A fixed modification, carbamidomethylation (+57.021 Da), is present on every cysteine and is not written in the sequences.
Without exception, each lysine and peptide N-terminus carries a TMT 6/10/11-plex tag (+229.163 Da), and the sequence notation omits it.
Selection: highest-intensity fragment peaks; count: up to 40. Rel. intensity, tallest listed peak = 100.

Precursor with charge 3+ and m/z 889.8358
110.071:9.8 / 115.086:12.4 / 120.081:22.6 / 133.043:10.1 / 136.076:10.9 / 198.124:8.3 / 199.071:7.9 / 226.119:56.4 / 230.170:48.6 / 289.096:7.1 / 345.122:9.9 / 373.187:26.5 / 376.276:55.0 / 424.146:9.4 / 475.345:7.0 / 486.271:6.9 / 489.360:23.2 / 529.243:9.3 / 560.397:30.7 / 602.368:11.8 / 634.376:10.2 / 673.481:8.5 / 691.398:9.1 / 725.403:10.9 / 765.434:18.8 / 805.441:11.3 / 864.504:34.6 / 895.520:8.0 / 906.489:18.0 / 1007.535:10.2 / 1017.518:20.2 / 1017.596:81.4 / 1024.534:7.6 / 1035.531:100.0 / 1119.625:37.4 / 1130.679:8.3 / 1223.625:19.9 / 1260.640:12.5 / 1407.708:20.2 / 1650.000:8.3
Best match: SITAYVCQAVIIPPEVTGYK (fairly confident)
Mods: only the fixed ones
Error: +3.6 ppm
Explained intensity: 30%
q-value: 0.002
Source protein: Endosome/lysosome-associated apoptosis and autophagy regulator 1 (ELAPOR1, Q6UXG2)
Position in protein: 733-752
Precursor neutral mass: 2666.486 Da
Peak assignments:
133.043	Imm-C(cam)
136.076	Imm-Y
230.170	tag ion
376.276	y1+
602.368	b4+
765.434	b5+
864.504	b6+
1024.534	b7+
1119.625	y8+
1223.625	b9+

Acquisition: Sample organism: Homo sapiens. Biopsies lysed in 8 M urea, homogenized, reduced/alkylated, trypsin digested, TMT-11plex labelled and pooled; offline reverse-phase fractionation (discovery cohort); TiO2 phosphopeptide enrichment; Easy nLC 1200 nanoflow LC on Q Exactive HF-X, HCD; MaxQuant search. Recorded for this sample: material: esophageal biopsy; multiplexed: Barrett's esophagus, paired adjacent normal and non-Barrett's control biopsies. The protease here was trypsin. Note that the instrument was Q Exactive HF-X. Fragment peaks have been charge-reduced to 1+ wherever their charge could be determined.